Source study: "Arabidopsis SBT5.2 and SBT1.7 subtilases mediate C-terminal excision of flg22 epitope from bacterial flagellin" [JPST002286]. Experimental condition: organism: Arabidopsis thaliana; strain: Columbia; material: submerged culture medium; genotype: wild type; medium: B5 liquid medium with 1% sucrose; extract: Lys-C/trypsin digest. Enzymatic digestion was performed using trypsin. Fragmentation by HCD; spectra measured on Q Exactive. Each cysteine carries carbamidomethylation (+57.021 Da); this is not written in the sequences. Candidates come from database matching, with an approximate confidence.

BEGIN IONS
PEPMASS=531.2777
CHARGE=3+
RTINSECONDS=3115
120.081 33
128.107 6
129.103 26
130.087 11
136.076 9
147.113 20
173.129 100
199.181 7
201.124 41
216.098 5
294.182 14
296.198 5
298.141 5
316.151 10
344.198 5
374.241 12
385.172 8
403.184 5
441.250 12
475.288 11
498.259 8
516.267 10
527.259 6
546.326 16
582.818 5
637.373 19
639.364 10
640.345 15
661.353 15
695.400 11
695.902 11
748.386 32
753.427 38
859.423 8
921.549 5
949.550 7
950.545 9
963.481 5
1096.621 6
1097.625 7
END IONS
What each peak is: y1+ +K (147.113) | y4+ +GGL (374.241) | y5+ +T (475.288) | y6+ +A (546.326) | y7+ +D (661.353) | y8+ +S (748.386) | y10+ +SQ (963.481) | b2+ +LS (201.124) | b5+ +LSD (516.267) | y1-H2O+ (129.103) | y1-NH3+ (130.087) | y9-NH3+ (859.423) | b3-H2O+ (296.198) | b5-H2O+ (498.259) | a2+ (173.129) | int SQ (216.098) | int LSD-H2O (298.141) | int LSD (316.151) | int SLSD (403.184)
Best candidate: LSLSDLSQSDATGGLK (secure, 99%)
Mods: none; Bonds covered: 9 of 15; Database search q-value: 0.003; Source protein: DUF4197 domain-containing protein (PSPTO_1518, Q886Q9); Residues: 24-39; Observed mass: 1590.811 Da; Order taken from the database: L1-S2, L3-D5, S7-Q8, G13-L15